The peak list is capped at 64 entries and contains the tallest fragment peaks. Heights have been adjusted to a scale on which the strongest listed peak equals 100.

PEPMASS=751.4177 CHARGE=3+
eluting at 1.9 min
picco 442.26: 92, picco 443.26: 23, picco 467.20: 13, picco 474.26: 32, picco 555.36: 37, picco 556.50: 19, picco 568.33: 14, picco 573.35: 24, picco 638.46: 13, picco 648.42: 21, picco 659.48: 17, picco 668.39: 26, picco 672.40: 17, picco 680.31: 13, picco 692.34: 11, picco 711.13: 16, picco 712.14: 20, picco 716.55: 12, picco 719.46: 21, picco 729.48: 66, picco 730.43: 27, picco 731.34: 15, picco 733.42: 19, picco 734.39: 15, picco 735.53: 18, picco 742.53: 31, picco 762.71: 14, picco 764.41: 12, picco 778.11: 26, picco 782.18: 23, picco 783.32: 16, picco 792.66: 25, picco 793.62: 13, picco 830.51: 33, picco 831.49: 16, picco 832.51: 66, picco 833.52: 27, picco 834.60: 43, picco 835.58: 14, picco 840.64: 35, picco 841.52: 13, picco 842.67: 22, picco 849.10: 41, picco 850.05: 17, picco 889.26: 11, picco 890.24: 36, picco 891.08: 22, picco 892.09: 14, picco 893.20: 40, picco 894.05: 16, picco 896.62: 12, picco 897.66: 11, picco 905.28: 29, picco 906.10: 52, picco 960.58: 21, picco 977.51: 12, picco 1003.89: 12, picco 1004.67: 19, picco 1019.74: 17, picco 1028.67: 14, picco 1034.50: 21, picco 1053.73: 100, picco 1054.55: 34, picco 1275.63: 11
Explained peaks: [(474.26, "y4"), (573.35, "y5 +V"), (672.40, "y6 +V"), (729.48, "y7 +G"), (830.51, "y8 +T"), (977.51, "y9 +F"), (1034.50, "y10 +G"), (711.13, "y14 2+"), (1028.67, "y20 2+"), (648.42, "b6"), (719.46, "b7 +A"), (832.51, "b8 +I"), (960.58, "b10 +GA"), (712.14, "b14 2+"), (840.64, "b17 2+ +TGV"), (890.24, "b18 2+ +V"), (1053.73, "b21 2+ +DLV"), (555.36, "y5-H2O"), (1275.63, "b13 or y12-NH3"), (730.43, "y7 isotope"), (831.49, "y8 isotope"), (833.52, "b8 isotope")]
Proposed sequence: PVPLQLAIGAEEGFTGVVDLVK (99%)
Modifications: none; Matched intensity: 42%; Bonds covered: 13 of 21

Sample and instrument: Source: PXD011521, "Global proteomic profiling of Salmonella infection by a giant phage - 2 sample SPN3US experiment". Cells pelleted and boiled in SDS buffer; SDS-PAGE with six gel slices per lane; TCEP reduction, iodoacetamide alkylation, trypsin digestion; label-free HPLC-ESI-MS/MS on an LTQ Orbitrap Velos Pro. Enzymatic digestion was performed using trypsin. Instrument used: LTQ Orbitrap Velos. Fragment masses are of low resolution, good to about 0.5 m/z.